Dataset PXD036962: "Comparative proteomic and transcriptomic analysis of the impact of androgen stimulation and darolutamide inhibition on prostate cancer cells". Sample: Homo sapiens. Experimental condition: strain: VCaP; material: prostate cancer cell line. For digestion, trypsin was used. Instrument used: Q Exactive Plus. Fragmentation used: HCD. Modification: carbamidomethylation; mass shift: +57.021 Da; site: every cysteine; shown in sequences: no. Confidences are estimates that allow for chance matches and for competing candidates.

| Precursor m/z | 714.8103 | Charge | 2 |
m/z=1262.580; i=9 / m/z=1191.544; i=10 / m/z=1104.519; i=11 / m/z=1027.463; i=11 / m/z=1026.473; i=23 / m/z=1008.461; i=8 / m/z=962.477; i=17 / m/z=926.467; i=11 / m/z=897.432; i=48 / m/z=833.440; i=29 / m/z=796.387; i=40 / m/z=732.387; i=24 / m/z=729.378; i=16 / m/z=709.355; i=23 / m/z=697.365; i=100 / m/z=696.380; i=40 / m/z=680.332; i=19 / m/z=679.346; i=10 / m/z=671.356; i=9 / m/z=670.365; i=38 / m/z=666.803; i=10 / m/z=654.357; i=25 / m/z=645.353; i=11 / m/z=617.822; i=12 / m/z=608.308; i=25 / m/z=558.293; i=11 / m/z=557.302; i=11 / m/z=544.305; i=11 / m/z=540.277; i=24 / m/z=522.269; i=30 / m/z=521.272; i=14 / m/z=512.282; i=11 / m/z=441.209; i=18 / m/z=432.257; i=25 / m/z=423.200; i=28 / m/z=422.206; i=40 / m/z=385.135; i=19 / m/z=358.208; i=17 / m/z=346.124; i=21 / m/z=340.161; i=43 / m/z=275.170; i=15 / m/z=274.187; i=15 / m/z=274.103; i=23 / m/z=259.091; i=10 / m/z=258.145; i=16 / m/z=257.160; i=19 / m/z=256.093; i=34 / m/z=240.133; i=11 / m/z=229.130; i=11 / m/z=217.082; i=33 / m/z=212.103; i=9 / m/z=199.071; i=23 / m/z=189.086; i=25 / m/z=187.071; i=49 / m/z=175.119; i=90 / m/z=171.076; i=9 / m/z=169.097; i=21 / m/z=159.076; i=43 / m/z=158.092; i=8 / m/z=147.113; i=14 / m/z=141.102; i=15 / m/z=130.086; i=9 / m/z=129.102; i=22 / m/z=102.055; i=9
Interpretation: DASEETSTSVM[+15.9949]QK (confident)
Mods: oxidation on M11 | Monoisotopic mass: 1427.6086 Da | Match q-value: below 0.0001 | Protein: Nonsense-mediated mRNA decay factor SMG9 (SMG9, Q9H0W8) | Order not fixed by the main ion series: D1-A2
What each peak is:
m/z=1262.580; i=9; id=unknown / m/z=1191.544; i=10; id=unknown / m/z=1104.519; i=11; id=unknown / m/z=1027.463; i=11; id=unknown / m/z=1026.473; i=23; id=y9 / m/z=1008.461; i=8; id=y9-18 / m/z=962.477; i=17; id=y9-64 / m/z=926.467; i=11; id=unknown / m/z=897.432; i=48; id=y8 / m/z=833.440; i=29; id=y8-64 / m/z=796.387; i=40; id=y7 / m/z=732.387; i=24; id=y7-64 / m/z=729.378; i=16; id=unknown / m/z=709.355; i=23; id=y6 / m/z=697.365; i=100; id=unknown / m/z=696.380; i=40; id=unknown / m/z=680.332; i=19; id=unknown / m/z=679.346; i=10; id=unknown / m/z=671.356; i=9; id=unknown / m/z=670.365; i=38; id=unknown / m/z=666.803; i=10; id=unknown / m/z=654.357; i=25; id=unknown / m/z=645.353; i=11; id=y6-64 / m/z=617.822; i=12; id=unknown / m/z=608.308; i=25; id=y5 / m/z=558.293; i=11; id=unknown / m/z=557.302; i=11; id=unknown / m/z=544.305; i=11; id=y5-64 / m/z=540.277; i=24; id=unknown / m/z=522.269; i=30; id=unknown / m/z=521.272; i=14; id=y4 / m/z=512.282; i=11; id=unknown / m/z=441.209; i=18; id=unknown / m/z=432.257; i=25; id=unknown / m/z=423.200; i=28; id=unknown / m/z=422.206; i=40; id=y3 / m/z=385.135; i=19; id=b4-18 / m/z=358.208; i=17; id=y3-64 / m/z=346.124; i=21; id=int. SEE / m/z=340.161; i=43; id=unknown / m/z=275.170; i=15; id=y2 / m/z=274.187; i=15; id=unknown / m/z=274.103; i=23; id=b3 / m/z=259.091; i=10; id=unknown / m/z=258.145; i=16; id=y2-17 / m/z=257.160; i=19; id=y2-18 / m/z=256.093; i=34; id=b3-18 / m/z=240.133; i=11; id=unknown / m/z=229.130; i=11; id=unknown / m/z=217.082; i=33; id=unknown / m/z=212.103; i=9; id=unknown / m/z=199.071; i=23; id=unknown / m/z=189.086; i=25; id=unknown / m/z=187.071; i=49; id=b2 / m/z=175.119; i=90; id=unknown / m/z=171.076; i=9; id=unknown / m/z=169.097; i=21; id=unknown / m/z=159.076; i=43; id=a2 / m/z=158.092; i=8; id=unknown / m/z=147.113; i=14; id=y1 / m/z=141.102; i=15; id=unknown / m/z=130.086; i=9; id=y1-17 / m/z=129.102; i=22; id=y1-18 / m/z=102.055; i=9; id=immonium E